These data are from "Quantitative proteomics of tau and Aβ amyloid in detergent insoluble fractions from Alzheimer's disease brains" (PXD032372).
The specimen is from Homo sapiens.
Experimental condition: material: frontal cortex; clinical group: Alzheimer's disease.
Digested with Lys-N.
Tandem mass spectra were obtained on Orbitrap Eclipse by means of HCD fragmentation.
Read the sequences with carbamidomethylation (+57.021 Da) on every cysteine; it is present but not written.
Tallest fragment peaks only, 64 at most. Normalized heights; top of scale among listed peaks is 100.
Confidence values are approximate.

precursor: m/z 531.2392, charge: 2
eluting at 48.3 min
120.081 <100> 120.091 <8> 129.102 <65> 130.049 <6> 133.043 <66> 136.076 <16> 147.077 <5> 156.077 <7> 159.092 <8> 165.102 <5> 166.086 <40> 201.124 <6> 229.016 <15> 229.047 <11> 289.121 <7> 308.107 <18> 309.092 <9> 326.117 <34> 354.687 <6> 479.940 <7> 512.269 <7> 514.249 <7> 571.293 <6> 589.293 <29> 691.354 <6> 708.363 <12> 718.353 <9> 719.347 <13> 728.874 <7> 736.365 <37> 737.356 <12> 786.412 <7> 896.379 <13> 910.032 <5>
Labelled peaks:
166.086	y1
326.117	y2
589.293	b6
736.365	b7
308.107	y2-H2O
718.353	b7-H2O
708.363	a7
120.081	immonium F
133.043	immonium C(cam)
Putative peptide: KSTSQGFCF, probability 0.85
Mods: only the fixed ones
Chemical formula: C46H68N12O15S
Monoisotopic mass: 1060.4648 Da
Error: -0.9 ppm
Intensity explained: 57%
Backbone bonds with an ion: 3 of 8
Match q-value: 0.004
Protein: Septin-11 (SEPTIN11, Q9NVA2)
Location: 34-42
Neutral mass: 1060.464 Da
Residues whose order the peaks leave open: K1-G6